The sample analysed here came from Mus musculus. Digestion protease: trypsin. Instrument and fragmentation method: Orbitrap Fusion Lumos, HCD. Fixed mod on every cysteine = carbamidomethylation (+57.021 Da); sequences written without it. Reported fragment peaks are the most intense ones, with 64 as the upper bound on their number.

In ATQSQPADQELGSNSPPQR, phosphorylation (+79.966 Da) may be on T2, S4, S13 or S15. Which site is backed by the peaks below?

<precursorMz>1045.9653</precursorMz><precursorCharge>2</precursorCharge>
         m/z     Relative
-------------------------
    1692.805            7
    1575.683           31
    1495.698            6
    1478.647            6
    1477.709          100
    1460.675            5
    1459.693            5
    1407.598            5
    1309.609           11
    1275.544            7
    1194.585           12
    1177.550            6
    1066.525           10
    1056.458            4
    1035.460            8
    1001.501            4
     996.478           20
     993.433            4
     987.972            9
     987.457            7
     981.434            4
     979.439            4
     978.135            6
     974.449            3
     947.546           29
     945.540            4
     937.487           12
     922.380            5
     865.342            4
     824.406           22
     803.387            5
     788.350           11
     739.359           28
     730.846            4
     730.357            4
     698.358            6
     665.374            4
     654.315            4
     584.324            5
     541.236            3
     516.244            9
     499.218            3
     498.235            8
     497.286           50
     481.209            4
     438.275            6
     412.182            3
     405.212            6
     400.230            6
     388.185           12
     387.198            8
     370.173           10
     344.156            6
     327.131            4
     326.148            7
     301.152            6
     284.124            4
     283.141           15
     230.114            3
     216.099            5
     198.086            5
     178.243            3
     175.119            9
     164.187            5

The location is S13: ATQSQPADQELGS[Phospho]NSPPQR. A modification at S13 accounts for y5 at 584.324 and y6 at 698.358, whereas one at S15 does not. When tested against b4 at 388.185, y14^2+ at 788.350 and y14 at 1575.683, the placement at S13 holds and the placement at S4 does not. A modification at S13 accounts for b4 at 388.185, y14^2+ at 788.350 and y14 at 1575.683, whereas one at T2 does not.

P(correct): 0.95
Identified fragments:
175.119: y1
400.230: y3
497.286: y4
584.324: y5
698.358: y6
865.342: y7
922.380: y8
1035.460: y9
1407.598: y12
1478.647: y13
1575.683: y14
788.350: y14^2+
301.152: b3
388.185: b4
516.244: b5
1056.458: b10
824.406: y8-H3PO4
937.487: y9-H3PO4
1066.525: y10-H3PO4
1194.585: y11-H3PO4
1275.544: y11-NH3
1309.609: y12-H3PO4
1477.709: y14-H3PO4
739.359: y14-H3PO4^2+
803.387: y15-H3PO4^2+
1692.805: y16-H3PO4
283.141: b3-H2O
284.124: b3-NH3
370.173: b4-H2O
498.235: b5-H2O
499.218: b5-NH3
198.086: int QS-H2O
216.099: int QS
230.114: int TQ
326.148: int QSQ-H2O
344.156: int QSQ
412.182: int QPAD
654.315: int PADQEL